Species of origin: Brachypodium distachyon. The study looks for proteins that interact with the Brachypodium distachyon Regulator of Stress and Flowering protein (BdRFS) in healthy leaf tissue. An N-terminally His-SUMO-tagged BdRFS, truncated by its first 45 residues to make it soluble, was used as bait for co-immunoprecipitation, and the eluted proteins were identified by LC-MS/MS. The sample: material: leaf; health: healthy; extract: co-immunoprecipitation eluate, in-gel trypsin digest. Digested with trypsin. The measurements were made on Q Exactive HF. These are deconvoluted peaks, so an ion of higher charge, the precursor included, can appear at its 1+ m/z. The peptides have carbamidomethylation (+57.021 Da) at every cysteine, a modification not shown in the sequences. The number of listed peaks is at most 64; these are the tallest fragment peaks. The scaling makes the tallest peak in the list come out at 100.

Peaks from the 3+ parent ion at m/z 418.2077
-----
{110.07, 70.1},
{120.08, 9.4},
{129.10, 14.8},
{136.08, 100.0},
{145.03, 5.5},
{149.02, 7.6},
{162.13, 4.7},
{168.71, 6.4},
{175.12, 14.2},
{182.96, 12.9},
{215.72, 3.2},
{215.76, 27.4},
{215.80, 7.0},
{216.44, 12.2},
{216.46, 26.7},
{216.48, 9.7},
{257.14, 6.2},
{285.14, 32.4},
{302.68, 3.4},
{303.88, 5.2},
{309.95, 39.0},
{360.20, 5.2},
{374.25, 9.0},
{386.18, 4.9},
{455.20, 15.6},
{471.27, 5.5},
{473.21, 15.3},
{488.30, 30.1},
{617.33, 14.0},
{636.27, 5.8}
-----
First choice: HFTSYENARK
Match probability: 0.99
Modifications: none | Chemical formula: C55H81N17O17 | Mass error: +1.3 ppm | Explained intensity: 64% | Backbone bonds with an ion: 6 of 9 | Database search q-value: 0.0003 | Observed mass: 1251.601 Da
Ion assignments:
-----
{110.07, 70.1} immonium H,
{120.08, 9.4} immonium F,
{129.10, 14.8} y(1)-H2O,
{136.08, 100.0} immonium Y,
{145.03, 5.5} unassigned,
{149.02, 7.6} unassigned,
{162.13, 4.7} unassigned,
{168.71, 6.4} unassigned,
{175.12, 14.2} unassigned,
{182.96, 12.9} unassigned,
{215.72, 3.2} unassigned,
{215.76, 27.4} unassigned,
{215.80, 7.0} unassigned,
{216.44, 12.2} unassigned,
{216.46, 26.7} unassigned,
{216.48, 9.7} unassigned,
{257.14, 6.2} a(2),
{285.14, 32.4} b(2),
{302.68, 3.4} unassigned,
{303.88, 5.2} unassigned,
{309.95, 39.0} unassigned,
{360.20, 5.2} unassigned,
{374.25, 9.0} y(3),
{386.18, 4.9} b(3),
{455.20, 15.6} b(4)-H2O,
{471.27, 5.5} y(4)-NH3,
{473.21, 15.3} b(4),
{488.30, 30.1} y(4),
{617.33, 14.0} y(5),
{636.27, 5.8} b(5)
-----